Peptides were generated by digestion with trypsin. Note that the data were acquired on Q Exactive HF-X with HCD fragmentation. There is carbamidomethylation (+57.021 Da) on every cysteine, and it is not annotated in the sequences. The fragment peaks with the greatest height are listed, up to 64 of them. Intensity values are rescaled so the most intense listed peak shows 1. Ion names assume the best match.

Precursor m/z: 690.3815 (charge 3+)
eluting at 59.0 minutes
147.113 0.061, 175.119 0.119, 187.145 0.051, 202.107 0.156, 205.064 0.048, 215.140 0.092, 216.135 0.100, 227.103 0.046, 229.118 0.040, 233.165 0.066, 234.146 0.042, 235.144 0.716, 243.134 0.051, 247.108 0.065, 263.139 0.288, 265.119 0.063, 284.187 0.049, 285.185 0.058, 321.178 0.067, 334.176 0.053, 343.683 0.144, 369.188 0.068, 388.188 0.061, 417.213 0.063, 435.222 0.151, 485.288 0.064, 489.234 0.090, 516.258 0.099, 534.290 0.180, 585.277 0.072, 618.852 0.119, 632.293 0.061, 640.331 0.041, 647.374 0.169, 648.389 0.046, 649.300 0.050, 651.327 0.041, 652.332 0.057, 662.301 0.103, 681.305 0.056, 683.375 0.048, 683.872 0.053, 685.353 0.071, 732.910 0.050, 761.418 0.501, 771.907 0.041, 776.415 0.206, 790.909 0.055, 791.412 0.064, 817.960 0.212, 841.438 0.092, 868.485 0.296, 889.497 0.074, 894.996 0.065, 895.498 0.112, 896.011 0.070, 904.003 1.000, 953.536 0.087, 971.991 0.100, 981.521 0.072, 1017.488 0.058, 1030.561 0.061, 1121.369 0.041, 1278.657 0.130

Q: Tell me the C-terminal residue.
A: That is arginine (R).

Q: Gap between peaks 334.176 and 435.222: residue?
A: The gap equals 101.046 and corresponds to threonine (T), which has a residue mass of 101.048.

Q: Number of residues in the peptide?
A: Residue count: 18.

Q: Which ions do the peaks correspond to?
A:
| m/z | ion |
|---|---|
| 904.003 | y16 2+ |
| 235.144 | a2 |
| 761.418 | y13 2+ |
| 868.485 | y15 2+ |
| 263.139 | b2 |
| 817.960 | y14 2+ |
| 435.222 | b4 |
| 618.852 | y10 2+ |
| 175.119 | y1 |
| 895.498 | y16-H2O 2+ isotope |
| 215.140 | int TL |
| 953.536 | y17 2+ |
| 981.521 | y8 |
| 894.996 | y16-H2O 2+ |
| 417.213 | b4-H2O |
| 683.872 | y11 2+ isotope |
| 334.176 | b3 |
| 187.145 | int TL-CO |
| 732.910 | y12 2+ |
| 683.375 | y11 2+ |
| 229.118 | int VE |

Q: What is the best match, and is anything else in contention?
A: {"YVATLGVEVRPLPFHTNR": "near certain, 99%"}